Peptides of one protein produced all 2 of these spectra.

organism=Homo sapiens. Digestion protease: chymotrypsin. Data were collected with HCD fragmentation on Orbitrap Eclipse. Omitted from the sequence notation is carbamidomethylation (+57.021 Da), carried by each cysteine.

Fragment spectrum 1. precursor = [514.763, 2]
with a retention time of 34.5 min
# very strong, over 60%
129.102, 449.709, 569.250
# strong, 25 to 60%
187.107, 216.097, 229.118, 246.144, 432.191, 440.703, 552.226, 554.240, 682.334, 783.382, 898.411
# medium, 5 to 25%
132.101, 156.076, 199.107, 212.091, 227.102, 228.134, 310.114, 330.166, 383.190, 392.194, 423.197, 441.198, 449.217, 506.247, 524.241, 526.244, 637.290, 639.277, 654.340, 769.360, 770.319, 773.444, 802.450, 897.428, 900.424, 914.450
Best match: KMGDHLTNL [99%]
Identified fragments:
569.250  b5
682.334  b6
229.118  y2-NH3
432.191  b4
440.703  b8-NH3++
783.382  b7
552.226  b5-NH3
246.144  y2
216.097  internal-TN
900.424  y8
310.114  internal-GDH
383.190  b7-H2O++
423.197  internal-GDHL
132.101  y1
449.217  b8++
392.194  b7++
228.134  y2-H2O
506.247  precursor-NH3++
654.340  a6
897.428  b8
330.166  y3-NH3

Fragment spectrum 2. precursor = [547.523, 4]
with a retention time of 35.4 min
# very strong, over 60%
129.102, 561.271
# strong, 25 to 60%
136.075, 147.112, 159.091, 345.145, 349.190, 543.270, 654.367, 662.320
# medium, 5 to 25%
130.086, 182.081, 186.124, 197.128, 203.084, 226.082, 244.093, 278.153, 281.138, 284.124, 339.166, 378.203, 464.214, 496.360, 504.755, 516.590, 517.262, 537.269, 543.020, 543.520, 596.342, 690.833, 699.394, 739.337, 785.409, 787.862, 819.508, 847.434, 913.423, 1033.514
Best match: QDIKKPAEDEWGKTPDAMK [99%]
Identified fragments:
129.102  y1-H2O
561.271  y5
662.320  y6
159.091  W immonium
349.190  y3
147.112  y1
543.270  precursor-NH3++++
284.124  internal-PDA
787.862  y14++
281.138  y5++
130.086  y1-NH3
226.082  b2-H2O
739.337  y13++
847.434  y8
543.520  precursor-NH3++++ isotope
203.084  internal-AM
339.166  b3-H2O
543.020  precursor-H2O++++
186.124  internal-GK
504.755  b9-NH3++
278.153  y2
517.262  y9++
244.093  b2
1033.514  y9
464.214  y4
596.342  b5-NH3

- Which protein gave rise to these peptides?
  Ferritin light chain (FTL, P02792).

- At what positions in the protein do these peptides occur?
  QDIKKPAEDEWGKTPDAMK (80-98), KMGDHLTNL (144-152).

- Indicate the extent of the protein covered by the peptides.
  Coverage: 28 of 175 residues, 16%.